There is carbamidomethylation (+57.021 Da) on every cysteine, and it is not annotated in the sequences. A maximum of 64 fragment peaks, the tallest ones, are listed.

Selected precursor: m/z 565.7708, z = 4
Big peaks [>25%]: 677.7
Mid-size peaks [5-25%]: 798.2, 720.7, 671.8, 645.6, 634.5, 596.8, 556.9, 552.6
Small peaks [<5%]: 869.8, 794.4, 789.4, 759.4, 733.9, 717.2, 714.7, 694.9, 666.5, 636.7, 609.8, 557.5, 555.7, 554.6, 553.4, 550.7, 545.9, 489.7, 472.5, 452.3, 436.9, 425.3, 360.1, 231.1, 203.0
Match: TEELNREVAGHTEQLQM(diox)SR
Probability correct: 0.85
Mods: dioxidation on M17
Elemental formula: C90H150N30O36S
Theoretical neutral mass: 2259.0550 Da
Precursor error: -0.4 ppm
Matched intensity: 74%
Cleavages seen: 7 of 18
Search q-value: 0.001
From protein: Keratin, type I cytoskeletal 19 (KRT19, P08727)
Species: Homo sapiens
Precursor neutral mass: 2259.054 Da
Marked peaks:
  231.1 b2
  425.3 y3
  436.9 b7 2+
  634.5 y16 3+
  645.6 y11 2+
  666.5 y5
  671.8 y17-H2O 3+
  677.7 y17 3+
  694.9 y12 2+
  759.4 y13 2+
  798.2 b14 2+

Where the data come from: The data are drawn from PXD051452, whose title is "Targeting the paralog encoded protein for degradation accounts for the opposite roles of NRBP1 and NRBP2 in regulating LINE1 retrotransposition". organism=Homo sapiens. The sample: strain: MCF-7; material: cells; extract: immunoprecipitate, in-gel trypsin digest. Proteins were cut into peptides with trypsin. Expect fragment mass errors of up to 0.5 m/z.